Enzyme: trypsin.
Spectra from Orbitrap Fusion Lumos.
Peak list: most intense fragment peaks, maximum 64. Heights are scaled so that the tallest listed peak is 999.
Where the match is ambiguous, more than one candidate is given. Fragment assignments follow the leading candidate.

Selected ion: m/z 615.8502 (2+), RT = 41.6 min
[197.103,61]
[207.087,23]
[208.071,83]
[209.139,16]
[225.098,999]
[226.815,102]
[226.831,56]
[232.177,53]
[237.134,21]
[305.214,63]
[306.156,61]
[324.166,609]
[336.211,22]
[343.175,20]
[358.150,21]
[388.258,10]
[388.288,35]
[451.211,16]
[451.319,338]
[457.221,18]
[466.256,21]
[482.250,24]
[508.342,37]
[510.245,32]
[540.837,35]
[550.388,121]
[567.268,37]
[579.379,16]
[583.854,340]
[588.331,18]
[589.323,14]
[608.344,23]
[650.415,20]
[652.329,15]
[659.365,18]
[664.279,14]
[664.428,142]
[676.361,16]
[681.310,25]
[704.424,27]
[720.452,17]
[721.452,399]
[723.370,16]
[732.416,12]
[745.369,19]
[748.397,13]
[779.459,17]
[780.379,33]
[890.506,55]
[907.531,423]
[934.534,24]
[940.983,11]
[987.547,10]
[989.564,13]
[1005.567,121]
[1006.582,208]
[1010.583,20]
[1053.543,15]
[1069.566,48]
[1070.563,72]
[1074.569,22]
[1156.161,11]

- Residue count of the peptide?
  8 residues.

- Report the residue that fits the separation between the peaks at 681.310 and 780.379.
  Difference 99.069, in line with valine (V) (residue mass 99.068).

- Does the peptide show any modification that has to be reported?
  Yes, the peptide carries a TMTpro tag on K8.

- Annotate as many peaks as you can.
  y_1 +K(tmtpro)	451.319
y_2 +V	550.388
y_3 +N	664.428
y_4 +G	721.452
y_5 +W	907.531
b_2 +SH	225.098
b_3 +V	324.166
b_4 +W	510.245
b_5 +G	567.268
b_6 +N	681.310
b_7 +V	780.379
y_4-NH3	704.424
y_5-NH3	890.506
y_6-NH3	989.564
b_2-H2O	207.087
b_3-H2O	306.156
b_6-NH3	664.279
a_2	197.103
a_4	482.250
int HV-CO	209.139
int HV	237.134
int VWG	343.175
int WGN	358.150
int VWGN	457.221
intact tag	305.214

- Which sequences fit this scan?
  SHVWGNVK(tmtpro) (0.99)

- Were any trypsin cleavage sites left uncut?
  It has none.

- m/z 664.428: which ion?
  m/z: 664.428 | Ion: y_3 | Description: the last 3 residues (NVK), charge 1+